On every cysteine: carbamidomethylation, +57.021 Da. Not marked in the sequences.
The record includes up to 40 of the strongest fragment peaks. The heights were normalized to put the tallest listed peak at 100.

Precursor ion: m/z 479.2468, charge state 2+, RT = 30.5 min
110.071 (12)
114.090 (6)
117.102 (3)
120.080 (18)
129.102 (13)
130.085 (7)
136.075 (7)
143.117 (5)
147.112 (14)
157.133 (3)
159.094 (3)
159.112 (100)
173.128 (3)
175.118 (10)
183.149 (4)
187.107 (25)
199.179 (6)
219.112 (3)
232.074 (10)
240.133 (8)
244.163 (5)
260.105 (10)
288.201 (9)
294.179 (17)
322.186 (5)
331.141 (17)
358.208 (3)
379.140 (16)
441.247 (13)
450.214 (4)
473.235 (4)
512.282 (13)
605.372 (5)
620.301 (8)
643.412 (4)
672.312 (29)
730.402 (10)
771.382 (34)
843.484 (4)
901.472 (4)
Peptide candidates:
1. SVVCAFFK - 0.99
Monoisotopic mass: 956.4790 Da
Backbone bonds with an ion: 6 of 7
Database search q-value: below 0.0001
Protein match: Zinc finger CCCH domain-containing protein 15 (Zc3h15, Q3TIV5)
Measured neutral mass: 956.479 Da
Residues whose order the peaks leave open: S1-V2
Annotated peaks:
  120.080 imm F
  129.102 y1-18
  130.085 y1-17
  147.112 y1
  159.112 a2
  187.107 b2
  219.112 int. AF
  232.074 int. CA
  260.105 int. VC
  294.179 y2
  331.141 int. VCA
  379.140 int. CAF
  441.247 y3
  512.282 y4
  672.312 y5
  771.382 y6

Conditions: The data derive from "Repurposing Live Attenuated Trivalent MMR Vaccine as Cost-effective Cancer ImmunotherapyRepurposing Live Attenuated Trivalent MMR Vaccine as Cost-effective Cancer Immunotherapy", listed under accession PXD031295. Derived from Mus musculus. Experimental condition: strain: Hepa 1-6 syngeneic tumor; material: tumor tissue, formalin-fixed paraffin-embedded. The protein sample was treated with trypsin for digestion. Instrument = Orbitrap Exploris 480.